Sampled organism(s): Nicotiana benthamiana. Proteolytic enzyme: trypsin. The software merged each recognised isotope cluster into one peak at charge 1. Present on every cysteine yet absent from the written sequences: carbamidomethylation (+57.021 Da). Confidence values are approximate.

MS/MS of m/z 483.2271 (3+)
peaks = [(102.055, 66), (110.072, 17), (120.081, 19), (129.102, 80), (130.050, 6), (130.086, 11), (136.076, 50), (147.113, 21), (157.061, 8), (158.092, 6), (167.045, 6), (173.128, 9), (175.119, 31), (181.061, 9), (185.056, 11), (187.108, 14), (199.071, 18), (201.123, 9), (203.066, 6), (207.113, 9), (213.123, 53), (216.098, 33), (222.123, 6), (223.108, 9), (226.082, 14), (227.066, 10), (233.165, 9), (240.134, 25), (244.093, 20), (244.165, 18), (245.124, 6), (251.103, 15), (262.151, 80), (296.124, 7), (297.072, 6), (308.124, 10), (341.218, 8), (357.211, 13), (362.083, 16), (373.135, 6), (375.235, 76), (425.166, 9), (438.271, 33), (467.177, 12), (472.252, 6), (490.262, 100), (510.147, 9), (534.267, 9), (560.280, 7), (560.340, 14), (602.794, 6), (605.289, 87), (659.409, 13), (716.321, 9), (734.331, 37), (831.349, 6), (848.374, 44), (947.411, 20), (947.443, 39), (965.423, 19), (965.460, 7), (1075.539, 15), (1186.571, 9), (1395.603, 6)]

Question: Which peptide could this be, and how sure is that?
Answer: NEEKVNEDDLSR (99%)

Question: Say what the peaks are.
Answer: y4 = 490.262, y5 = 605.289, y2 = 262.151, y3 = 375.235, E immonium = 102.055, y7 = 848.374, y8 = 947.443, y6 = 734.331, a2 = 216.098, y1 = 175.119, b2 = 244.093, y9 = 1075.539, b2-H2O = 226.082, internal EKV = 357.211, b2-NH3 = 227.066, y6-H2O = 716.321, internal LS-CO = 173.128, internal LS = 201.123, y10-H2O = 1186.571, y1-NH3 = 158.092, b3 = 373.135, y10++ = 602.794, y2-NH3 = 245.124, y7-NH3 = 831.349, y4-H2O = 472.252

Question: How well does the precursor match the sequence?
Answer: Error +0.6 ppm vs. calculated m/z 483.2268.

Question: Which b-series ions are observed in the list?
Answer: b2 and b3.